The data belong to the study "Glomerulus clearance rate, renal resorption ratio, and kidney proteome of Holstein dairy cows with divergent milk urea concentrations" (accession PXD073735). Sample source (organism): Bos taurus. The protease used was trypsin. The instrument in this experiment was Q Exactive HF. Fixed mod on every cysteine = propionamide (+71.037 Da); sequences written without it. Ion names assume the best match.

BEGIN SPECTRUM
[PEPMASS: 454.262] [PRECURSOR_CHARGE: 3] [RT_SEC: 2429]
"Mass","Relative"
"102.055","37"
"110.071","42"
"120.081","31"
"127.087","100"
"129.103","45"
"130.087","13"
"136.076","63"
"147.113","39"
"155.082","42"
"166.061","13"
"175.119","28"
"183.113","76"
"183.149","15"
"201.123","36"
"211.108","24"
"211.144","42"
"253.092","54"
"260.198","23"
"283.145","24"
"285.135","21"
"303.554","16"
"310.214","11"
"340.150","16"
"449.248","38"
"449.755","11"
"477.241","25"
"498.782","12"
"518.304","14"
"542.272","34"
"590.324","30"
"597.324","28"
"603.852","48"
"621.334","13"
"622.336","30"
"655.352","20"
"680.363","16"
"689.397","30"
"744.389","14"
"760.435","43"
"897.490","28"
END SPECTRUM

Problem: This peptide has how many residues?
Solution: Number of residues: 14.

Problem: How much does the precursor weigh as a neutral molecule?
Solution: 1359.764 Da, calculated as (m/z − 1.00728) × 3.

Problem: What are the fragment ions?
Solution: 110.071 immonium H, 127.087 a2, 155.082 b2, 175.119 y1, 310.214 int. PLV, 449.248 y9(2+), 477.241 y5, 498.782 y10(2+), 590.324 y6, 603.852 y12(2+), 689.397 y7, 760.435 y8, 897.490 y9

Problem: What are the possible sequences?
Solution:
1. GPPLVHAVLSSGAR (99%)

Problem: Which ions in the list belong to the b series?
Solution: b2.

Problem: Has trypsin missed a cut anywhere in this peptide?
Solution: None were missed.

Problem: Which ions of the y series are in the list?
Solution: y1, y5, y6, y7, y8, y9, y10 and y12.